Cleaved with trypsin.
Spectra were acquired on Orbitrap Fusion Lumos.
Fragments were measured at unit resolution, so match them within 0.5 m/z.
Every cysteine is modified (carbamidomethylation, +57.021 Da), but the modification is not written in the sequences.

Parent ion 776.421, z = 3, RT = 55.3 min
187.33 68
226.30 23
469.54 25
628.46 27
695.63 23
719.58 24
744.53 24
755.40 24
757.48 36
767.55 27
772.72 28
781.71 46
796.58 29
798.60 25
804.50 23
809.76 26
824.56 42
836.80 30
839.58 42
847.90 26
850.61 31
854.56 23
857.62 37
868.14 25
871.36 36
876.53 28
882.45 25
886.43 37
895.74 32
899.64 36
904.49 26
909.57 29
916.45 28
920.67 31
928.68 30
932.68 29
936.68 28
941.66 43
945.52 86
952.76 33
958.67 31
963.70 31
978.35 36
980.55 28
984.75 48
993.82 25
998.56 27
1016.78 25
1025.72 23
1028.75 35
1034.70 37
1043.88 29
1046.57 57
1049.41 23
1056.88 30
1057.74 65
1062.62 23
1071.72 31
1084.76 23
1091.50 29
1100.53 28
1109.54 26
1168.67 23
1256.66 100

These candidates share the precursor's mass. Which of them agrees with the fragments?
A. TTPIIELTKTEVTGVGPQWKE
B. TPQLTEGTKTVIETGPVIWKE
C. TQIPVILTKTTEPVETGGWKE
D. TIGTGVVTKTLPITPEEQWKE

D, sequence TIGTGVVTKTLPITPEEQWKE. Ion matches (b and y): 4 for A, 2 for B, 3 for C and 16 for D.

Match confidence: near certain, 99%
Interpreted peaks: 187.33 (a2 or b4^2), 628.46 (b7), 839.58 (b9-H2O), 850.61 (y14^2), 857.62 (b9), 945.52 (y7), 958.67 (b10), 978.35 (y17^2), 1028.75 (y18^2), 1046.57 (y8), 1071.72 (b11), 1168.67 (b12), 1256.66 (y10)